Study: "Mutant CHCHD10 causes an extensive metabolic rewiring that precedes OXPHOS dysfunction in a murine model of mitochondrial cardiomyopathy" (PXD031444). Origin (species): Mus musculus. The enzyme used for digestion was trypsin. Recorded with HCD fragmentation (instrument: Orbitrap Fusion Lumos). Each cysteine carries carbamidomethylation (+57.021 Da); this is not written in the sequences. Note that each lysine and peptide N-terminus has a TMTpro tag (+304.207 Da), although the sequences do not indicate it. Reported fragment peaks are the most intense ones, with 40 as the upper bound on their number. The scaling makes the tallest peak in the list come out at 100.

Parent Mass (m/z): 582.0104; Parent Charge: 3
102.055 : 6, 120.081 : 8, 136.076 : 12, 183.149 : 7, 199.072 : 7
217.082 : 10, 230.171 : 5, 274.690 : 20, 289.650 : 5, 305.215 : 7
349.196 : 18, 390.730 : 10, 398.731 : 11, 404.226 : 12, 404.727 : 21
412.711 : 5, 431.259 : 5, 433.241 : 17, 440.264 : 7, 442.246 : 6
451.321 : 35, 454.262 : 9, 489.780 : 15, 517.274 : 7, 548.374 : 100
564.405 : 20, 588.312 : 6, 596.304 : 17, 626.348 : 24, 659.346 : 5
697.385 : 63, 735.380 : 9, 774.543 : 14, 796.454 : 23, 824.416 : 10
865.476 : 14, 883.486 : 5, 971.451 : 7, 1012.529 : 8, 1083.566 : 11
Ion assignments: 451.321 [y1], 548.374 [y2], 274.690 [y2^2], 626.348 [b3], 697.385 [b4], 796.454 [b5], 883.486 [b6], 1012.529 [b7], 1083.566 [b8], 865.476 [b6-18], 199.072 [internal SE-18], 217.082 [internal SE], 102.055 [imm E], 136.076 [imm Y], 305.215 [cleaved tag]
Interpretation: ASYAVSEAIPK - 99%
Molecular formula: C67[13C]14H132N14[15N]4O23
Calculated mass: 1743.0064 Da
Explained intensity: 57%
Bonds covered: 8 of 10
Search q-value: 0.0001
Source protein: Xaa-Pro aminopeptidase 1 (Xpnpep1, Q6P1B1)
Residues: 294-304
Apparently also in the isolation window: GSM(ox)IDM(ox)PLLK [z=3] - 564.405 [y2], 596.304 [b3], 774.543 [y4], 824.416 [b5], 971.451 [b6]